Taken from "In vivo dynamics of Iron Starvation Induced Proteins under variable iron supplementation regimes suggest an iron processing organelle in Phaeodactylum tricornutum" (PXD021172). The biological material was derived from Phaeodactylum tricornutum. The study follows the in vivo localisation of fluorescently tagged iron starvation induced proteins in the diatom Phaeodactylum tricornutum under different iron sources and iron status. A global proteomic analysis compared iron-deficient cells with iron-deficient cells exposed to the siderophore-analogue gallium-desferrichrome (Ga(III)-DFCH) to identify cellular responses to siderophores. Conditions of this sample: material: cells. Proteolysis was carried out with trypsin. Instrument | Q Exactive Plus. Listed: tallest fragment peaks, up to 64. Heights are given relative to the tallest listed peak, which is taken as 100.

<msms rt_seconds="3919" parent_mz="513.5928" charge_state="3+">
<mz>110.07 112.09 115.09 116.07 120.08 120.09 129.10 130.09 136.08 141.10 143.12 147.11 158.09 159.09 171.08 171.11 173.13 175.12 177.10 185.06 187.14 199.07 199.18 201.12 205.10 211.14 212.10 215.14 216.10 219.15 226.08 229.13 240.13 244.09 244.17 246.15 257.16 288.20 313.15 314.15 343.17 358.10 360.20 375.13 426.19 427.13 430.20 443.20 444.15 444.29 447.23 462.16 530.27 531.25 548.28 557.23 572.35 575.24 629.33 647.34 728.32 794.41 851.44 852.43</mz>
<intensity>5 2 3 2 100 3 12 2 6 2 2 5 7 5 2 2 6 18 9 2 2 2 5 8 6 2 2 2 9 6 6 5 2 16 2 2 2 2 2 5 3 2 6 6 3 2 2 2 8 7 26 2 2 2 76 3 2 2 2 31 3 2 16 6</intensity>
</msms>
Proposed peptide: NEMSLIGFVTSNAR - 99%
Modified residues: none
Formula: C65H107N19O22S
Monoisotopic mass: 1537.7559 Da
Precursor error: +0.5 ppm
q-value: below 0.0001
Organism: Phaeodactylum tricornutum
Order not fixed by the main ion series: N1-E2
Peaks accounted for: [(120.08, "immonium F"), (548.28, "y5+"), (647.34, "y6+"), (447.23, "y4+"), (175.12, "y1+"), (851.44, "y8+"), (244.09, "b2+"), (216.10, "a2+"), (177.10, "GF-CO internal"), (201.12, "SL internal"), (444.15, "b4-H2O+"), (158.09, "y1-NH3+"), (375.13, "b3+"), (360.20, "y3+"), (173.13, "SL-CO internal"), (205.10, "GF internal"), (226.08, "b2-H2O+"), (229.13, "y2-NH3+"), (343.17, "y3-NH3+"), (728.32, "b7-NH3+"), (557.23, "b5-H2O+"), (531.25, "y5-NH3+"), (794.41, "y7+"), (575.24, "b5+"), (530.27, "y5-H2O+"), (246.15, "y2+"), (358.10, "b3-NH3+"), (143.12, "IG-CO internal"), (462.16, "b4+"), (112.09, "immonium R-NH3"), (171.11, "IG internal"), (629.33, "y6-H2O+"), (430.20, "y4-NH3+")]